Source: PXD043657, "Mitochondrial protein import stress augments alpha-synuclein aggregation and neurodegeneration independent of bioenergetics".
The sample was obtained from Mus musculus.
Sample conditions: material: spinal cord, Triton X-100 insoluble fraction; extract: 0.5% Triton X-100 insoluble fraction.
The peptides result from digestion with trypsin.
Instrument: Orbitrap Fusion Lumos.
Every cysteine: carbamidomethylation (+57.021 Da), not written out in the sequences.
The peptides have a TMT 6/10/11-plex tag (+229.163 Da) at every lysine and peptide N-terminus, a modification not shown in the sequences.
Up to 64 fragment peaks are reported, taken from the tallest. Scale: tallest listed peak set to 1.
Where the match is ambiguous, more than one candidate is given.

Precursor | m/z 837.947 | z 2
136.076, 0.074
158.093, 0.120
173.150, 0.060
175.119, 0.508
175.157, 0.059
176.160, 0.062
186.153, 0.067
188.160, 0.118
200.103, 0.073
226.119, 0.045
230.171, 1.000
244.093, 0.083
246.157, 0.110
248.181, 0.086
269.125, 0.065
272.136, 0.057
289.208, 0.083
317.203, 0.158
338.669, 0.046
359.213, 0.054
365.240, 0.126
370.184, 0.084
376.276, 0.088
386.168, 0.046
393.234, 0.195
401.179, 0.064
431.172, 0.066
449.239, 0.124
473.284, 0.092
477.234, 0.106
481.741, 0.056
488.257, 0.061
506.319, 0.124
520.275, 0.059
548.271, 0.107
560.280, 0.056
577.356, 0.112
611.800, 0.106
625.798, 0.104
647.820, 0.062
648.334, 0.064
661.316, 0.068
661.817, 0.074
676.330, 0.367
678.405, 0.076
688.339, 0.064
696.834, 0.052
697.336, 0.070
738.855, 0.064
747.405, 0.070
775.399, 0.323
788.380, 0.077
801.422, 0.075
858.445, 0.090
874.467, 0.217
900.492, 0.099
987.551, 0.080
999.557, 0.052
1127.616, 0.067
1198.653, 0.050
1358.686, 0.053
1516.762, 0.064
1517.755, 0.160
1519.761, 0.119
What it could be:
#1 SCAQVVLQAANER, probability 99%
PTMs: only the fixed ones; Theoretical neutral mass: 1673.8722 Da; Cleavages seen: 9 of 12; From protein: Fascin (Fscn1, Q61553); Protein's organism: Mus musculus; Measured neutral mass: 1673.879 Da; Specificity: one end was not made by the enzyme
Annotated peaks: 158.093 [y1-NH3+]; 175.119 [y1+]; 230.171 [whole tag]; 289.208 [a1+]; 317.203 [b1+]; 386.168 [AANE internal]; 401.179 [y3-NH3+]; 449.239 [a2+]; 477.234 [b2+]; 520.275 [a3+]; 548.271 [b3+]; 560.280 [y5+]; 648.334 [a4+]; 676.330 [b4+]; 688.339 [y6+]; 747.405 [a5+]; 775.399 [b5+]; 801.422 [y7+]; 874.467 [b6+]; 900.492 [y8+]; 987.551 [b7+]; 999.557 [y9+]; 1127.616 [y10+]; 1198.653 [y11+]; 1358.686 [y12+]